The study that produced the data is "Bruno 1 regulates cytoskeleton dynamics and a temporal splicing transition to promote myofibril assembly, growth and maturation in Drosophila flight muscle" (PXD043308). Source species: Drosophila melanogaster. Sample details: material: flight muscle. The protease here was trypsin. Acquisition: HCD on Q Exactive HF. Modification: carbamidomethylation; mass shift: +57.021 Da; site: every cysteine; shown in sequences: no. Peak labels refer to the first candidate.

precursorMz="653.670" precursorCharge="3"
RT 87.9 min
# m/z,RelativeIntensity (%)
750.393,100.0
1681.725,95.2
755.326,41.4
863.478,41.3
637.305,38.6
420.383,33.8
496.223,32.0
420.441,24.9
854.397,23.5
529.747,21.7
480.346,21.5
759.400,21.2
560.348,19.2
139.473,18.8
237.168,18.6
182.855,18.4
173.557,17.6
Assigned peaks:
- 496.223: y4
- 637.305: b5
- 750.393: b6
- 755.326: y6
- 854.397: y7
- 863.478: b7
Proposed sequence: LEHWALLLEVMQSMMK, good
Molecular formula: C88H143N21O23S3
Calculated monoisotopic mass: 1957.9828 Da
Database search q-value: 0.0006
Measured neutral mass: 1957.988 Da